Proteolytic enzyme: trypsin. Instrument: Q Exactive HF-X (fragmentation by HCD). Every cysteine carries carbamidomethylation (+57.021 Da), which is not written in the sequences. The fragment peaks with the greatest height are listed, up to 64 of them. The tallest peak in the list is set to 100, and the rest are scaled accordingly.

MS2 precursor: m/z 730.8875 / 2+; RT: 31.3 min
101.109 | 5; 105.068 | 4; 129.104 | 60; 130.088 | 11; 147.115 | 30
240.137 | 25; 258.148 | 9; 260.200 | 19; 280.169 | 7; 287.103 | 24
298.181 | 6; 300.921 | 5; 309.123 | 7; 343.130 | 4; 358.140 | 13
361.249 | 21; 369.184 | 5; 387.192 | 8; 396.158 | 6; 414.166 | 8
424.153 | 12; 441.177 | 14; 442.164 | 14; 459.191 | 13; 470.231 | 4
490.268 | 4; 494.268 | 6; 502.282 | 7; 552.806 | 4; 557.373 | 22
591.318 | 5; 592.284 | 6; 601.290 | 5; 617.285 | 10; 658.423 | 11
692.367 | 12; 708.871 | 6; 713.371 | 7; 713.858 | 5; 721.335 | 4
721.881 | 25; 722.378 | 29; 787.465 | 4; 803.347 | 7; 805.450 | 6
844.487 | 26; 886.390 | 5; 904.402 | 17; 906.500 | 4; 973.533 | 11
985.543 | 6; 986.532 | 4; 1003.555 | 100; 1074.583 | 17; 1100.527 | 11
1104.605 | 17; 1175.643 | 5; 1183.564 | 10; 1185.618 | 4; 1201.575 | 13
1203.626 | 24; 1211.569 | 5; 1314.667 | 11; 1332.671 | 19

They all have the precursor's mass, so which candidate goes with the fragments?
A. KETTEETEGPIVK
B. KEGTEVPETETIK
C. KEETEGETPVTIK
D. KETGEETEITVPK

Candidate C, KEETEGETPVTIK. How many b and y ions does each candidate match? 5 for A, 10 for B, 20 for C and 8 for D.

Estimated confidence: secure
Explained peaks: 101.109 [a1], 129.104 [y1-18], 130.088 [y1-17], 147.115 [y1], 240.137 [b2-18], 258.148 [b2], 260.200 [y2], 280.169 [int. TPV-18], 298.181 [int. TPV], 361.249 [y3], 369.184 [b3-18], 387.192 [b3], 470.231 [b4-18], 557.373 [y5], 592.284 [b11-18^2], 601.290 [b11^2], 617.285 [b5], 658.423 [y6], 721.881 [precursor-18^2], 722.378 [precursor-17^2], 787.465 [y7], 803.347 [b7], 844.487 [y8], 886.390 [b8-18], 904.402 [b8], 973.533 [y9], 1074.583 [y10], 1100.527 [b10], 1183.564 [b11-18], 1185.618 [y11-18], 1201.575 [b11], 1203.626 [y11], 1314.667 [b12], 1332.671 [y12]